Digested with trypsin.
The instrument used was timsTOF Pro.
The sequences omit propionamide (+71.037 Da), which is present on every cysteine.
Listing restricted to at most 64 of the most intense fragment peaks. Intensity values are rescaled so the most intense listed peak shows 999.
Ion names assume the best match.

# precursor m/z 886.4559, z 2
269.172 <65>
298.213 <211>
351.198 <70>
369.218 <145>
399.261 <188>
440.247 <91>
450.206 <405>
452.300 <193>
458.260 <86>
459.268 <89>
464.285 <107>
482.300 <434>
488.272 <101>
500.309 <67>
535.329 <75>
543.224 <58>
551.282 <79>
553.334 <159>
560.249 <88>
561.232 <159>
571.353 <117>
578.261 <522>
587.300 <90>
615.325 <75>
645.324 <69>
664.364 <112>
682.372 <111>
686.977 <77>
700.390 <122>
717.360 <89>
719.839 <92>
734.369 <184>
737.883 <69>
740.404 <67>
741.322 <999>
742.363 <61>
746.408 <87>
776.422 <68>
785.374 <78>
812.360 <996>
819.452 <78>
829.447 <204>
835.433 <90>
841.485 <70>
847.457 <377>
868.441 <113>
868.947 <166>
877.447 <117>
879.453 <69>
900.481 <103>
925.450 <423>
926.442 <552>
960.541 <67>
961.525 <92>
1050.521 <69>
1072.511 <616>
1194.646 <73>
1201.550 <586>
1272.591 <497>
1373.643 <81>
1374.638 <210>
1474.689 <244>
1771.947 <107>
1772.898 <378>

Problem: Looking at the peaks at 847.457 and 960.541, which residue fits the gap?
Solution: Peak-to-peak difference 113.084; matches leucine or isoleucine (L/I), residue mass 113.084.

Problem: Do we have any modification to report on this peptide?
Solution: Negative.

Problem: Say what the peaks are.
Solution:
298.213	b3
399.261	b4
450.206	y3
482.300	b5-H2O
500.309	b5
553.334	b6-H2O
560.249	y4-H2O
561.232	y4-NH3
571.353	b6
578.261	y4
682.372	b7-H2O
700.390	b7
741.322	y5
785.374	y13-H2O++
812.360	y6
829.447	b8-H2O
847.457	b8
877.447	parent-H2O++
925.450	y7
960.541	b9
1072.511	y8
1194.646	b11
1201.550	y9
1272.591	y10
1373.643	y11
1474.689	y12

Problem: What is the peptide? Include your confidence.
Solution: LALTTAEFLAYQCEK, firm, 99%

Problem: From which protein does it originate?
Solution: V-type proton ATPase subunit B, kidney isoform (ATP6V1B1, P15313), residues 271 to 285 (not unique: other genes encoding it, 1).

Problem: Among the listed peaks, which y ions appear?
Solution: y3, y4, y5, y6, y7, y8, y9, y10, y11 and y12.

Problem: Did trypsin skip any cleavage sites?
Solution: Zero.

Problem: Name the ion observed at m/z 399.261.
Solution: For m/z 399.261, the assignment is b4: the first 4 residues (LALT), charge 1+.